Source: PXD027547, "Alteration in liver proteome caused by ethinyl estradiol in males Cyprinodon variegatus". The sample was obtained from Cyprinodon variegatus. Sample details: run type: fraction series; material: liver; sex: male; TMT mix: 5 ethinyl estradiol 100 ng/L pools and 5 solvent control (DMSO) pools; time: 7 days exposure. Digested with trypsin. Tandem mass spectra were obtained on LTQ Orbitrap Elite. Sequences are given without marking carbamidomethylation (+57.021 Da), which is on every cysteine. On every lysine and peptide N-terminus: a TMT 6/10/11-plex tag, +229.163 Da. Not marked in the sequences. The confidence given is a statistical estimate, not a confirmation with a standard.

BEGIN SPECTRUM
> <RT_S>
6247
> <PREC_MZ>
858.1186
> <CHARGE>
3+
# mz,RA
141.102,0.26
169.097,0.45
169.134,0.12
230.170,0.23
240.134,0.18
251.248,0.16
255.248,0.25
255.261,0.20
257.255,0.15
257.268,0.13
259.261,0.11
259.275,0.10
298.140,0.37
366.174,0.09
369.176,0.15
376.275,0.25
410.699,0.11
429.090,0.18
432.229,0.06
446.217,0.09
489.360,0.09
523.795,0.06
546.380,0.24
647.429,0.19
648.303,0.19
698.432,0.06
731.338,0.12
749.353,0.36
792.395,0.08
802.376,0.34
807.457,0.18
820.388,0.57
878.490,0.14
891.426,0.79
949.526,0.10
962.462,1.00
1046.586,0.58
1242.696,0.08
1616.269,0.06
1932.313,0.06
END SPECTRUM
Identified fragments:
| m/z | ion |
|---|---|
| 376.275 | y1 +K |
| 489.360 | y2 +I |
| 546.380 | y3 +G |
| 647.429 | y4 +T |
| 807.457 | y5 +C |
| 878.490 | y6 +A |
| 949.526 | y7 +A |
| 1046.586 | y8 +P |
| 523.795 | y8 2+ |
| 1242.696 | y10 +PV |
| 432.229 | b2 +SD |
| 648.303 | b4 +SE |
| 749.353 | b5 +T |
| 820.388 | b6 +A |
| 891.426 | b7 +A |
| 962.462 | b8 +A |
| 731.338 | b5-H2O |
| 802.376 | b6-H2O |
| 792.395 | a6 |
| 141.102 | int(AP-CO) |
| 169.097 | int(AP) |
| 240.134 | int(AAP) |
| 298.140 | int(PAE) |
| 369.176 | int(APAE) |
| 230.170 | cleaved tag |
Call: SDSETAAAPAEAPVPAACTGIK
Chance of being right: 99%
Elemental formula: C104[13C]8H184N26[15N]2O38S; Mass error: +3.2 ppm; Share of listed intensity explained: 79%; Taxon: Cyprinodon variegatus